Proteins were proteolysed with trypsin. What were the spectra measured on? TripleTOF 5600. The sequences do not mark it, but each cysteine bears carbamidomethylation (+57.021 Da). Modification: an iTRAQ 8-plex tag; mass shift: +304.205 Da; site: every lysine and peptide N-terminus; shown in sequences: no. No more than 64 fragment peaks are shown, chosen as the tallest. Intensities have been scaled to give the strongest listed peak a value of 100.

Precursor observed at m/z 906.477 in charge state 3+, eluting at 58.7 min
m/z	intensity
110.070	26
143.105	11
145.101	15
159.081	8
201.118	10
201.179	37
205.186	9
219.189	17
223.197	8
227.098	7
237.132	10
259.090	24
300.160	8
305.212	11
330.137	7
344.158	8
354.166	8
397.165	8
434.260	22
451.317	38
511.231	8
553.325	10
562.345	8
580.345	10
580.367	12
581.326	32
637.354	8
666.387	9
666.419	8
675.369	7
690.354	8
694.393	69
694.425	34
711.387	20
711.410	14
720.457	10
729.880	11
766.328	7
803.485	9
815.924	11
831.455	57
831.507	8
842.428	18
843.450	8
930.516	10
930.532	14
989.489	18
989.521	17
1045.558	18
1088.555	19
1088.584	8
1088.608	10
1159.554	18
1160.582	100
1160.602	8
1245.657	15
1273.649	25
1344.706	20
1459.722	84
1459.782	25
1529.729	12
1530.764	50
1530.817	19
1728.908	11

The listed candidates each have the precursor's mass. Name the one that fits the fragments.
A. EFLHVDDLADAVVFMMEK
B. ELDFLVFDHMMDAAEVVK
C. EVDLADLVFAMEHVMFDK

EFLHVDDLADAVVFMMEK, candidate A. Matching b and y ions: 17 for A, 2 for B and 2 for C.

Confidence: secure, 99%
Fragment assignments:
immonium H: 110.070
int(HV): 237.132
cleaved tag: 305.212
b1: 434.260
y1: 451.317
a2: 553.325
y2-18: 562.345
y2: 580.367
b2: 581.326
a3: 666.419
y3: 711.410
b4: 831.455
y4: 842.428
b5: 930.532
y5: 989.521
b6: 1045.558
y6: 1088.584
b7: 1160.582
b8: 1273.649
b9: 1344.706
b10: 1459.722
b11: 1530.764
b13: 1728.908